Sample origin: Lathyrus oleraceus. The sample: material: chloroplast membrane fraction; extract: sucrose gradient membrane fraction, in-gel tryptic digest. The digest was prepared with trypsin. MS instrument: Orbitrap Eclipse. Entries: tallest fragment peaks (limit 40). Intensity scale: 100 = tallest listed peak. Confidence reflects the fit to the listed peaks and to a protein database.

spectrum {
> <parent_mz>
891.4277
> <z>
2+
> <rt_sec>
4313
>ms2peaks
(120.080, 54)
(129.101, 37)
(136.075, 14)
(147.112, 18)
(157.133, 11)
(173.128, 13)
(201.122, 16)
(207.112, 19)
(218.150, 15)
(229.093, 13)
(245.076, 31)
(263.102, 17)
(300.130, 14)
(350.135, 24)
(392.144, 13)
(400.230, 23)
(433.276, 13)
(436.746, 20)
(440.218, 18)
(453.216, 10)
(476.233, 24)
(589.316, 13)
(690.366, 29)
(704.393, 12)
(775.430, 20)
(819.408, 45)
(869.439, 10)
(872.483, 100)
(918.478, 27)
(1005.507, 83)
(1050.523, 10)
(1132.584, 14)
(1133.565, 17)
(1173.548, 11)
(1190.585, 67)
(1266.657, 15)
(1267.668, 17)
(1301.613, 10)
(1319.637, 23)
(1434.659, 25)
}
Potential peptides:
#1 ISFDEGQSVETLEEAK - confident, 99%
Mods: none; Chemical formula: C76H120N18O31; Monoisotopic mass: 1780.8367 Da; Error: +2.3 ppm; Explained intensity: 63%; Backbone bonds with an ion: 13 of 15; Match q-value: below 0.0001; Residues the ladder does not order: I1-S2
Labelled peaks:
- 147.112: y1
- 218.150: y2
- 476.233: y4
- 589.316: y5
- 690.366: y6
- 819.408: y7
- 918.478: y8
- 1005.507: y9
- 1133.565: y10
- 1190.585: y11
- 1319.637: y12
- 1434.659: y13
- 201.122: b2
- 129.101: y1-H2O
- 1173.548: y11-NH3
- 1301.613: y12-H2O
- 173.128: a2
- 245.076: int. DE
- 263.102: int. FD
- 350.135: int. SFD
- 392.144: int. FDE
- 120.080: F immonium